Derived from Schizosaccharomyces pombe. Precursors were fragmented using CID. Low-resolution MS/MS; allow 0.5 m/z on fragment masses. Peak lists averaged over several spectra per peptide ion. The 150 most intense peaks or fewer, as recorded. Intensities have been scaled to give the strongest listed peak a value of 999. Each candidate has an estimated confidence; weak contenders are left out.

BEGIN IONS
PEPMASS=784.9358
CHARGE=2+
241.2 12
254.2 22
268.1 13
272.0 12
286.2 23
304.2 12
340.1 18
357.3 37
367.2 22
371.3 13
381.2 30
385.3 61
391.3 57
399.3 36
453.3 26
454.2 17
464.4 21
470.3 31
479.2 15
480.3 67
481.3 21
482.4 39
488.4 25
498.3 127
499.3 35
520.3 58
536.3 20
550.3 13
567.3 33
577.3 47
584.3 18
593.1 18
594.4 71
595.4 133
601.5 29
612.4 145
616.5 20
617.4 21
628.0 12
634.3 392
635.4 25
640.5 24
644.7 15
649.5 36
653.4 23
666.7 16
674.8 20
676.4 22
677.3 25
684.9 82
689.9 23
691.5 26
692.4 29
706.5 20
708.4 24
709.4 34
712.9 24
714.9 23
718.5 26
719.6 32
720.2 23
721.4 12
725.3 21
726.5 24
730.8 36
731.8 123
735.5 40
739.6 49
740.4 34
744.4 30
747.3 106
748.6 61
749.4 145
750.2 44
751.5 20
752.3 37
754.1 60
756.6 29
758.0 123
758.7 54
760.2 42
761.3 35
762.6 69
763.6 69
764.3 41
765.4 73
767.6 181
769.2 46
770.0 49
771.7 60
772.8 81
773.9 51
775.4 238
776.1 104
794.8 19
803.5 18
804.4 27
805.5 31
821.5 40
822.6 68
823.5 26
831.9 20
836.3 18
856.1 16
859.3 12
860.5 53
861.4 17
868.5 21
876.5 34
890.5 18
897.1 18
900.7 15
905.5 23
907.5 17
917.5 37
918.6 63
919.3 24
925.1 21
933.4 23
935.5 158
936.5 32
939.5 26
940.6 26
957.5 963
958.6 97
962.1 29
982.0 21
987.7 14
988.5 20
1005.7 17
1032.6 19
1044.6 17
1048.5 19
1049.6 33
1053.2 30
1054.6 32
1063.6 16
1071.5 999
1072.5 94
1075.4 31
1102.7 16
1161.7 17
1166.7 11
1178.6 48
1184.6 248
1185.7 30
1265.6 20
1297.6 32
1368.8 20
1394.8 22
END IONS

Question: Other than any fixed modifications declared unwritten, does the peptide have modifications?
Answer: No modification to report.

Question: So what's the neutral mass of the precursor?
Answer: 1567.857 Da, from (m/z − 1.00728) × 2.

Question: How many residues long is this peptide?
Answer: Number of residues: 14.

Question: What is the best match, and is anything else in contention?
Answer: VTALINPLINESER (0.99)

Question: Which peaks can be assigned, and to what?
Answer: 391.3 [y3], 520.3 [y4], 634.3 [y5], 747.3 [y6], 860.5 [y7], 957.5 [y8], 1071.5 [y9], 1184.6 [y10], 1297.6 [y11], 684.9 [y12++], 385.3 [b4], 498.3 [b5], 612.4 [b6], 709.4 [b7], 822.6 [b8], 935.5 [b9], 1049.6 [b10], 1178.6 [b11], 1394.8 [b13], 939.5 [y8-H2O], 254.2 [b3-H2O], 367.2 [b4-H2O], 480.3 [b5-H2O], 594.4 [b6-H2O], 595.4 [b6-NH3], 692.4 [b7-NH3], 804.4 [b8-H2O], 805.5 [b8-NH3], 917.5 [b9-H2O], 918.6 [b9-NH3], 357.3 [a4], 776.1 [precursor-H2O++], 499.3 [b5 isotope], 635.4 [y5 isotope], 823.5 [b8 isotope], 861.4 [y7 isotope], 936.5 [b9 isotope], 958.6 [y8 isotope], 1072.5 [y9 isotope], 1185.7 [y10 isotope]

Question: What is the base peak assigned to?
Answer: The peak at m/z 1071.5 is assigned to y9, which represents the last 9 residues (NPLINESER), charge 1+.

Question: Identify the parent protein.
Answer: Uncharacterized protein C12C2.04 (SPBC12C2.04, Q09745), residues 49 to 62.

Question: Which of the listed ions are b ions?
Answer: b4, b5, b6, b7, b8, b9, b10, b11 and b13.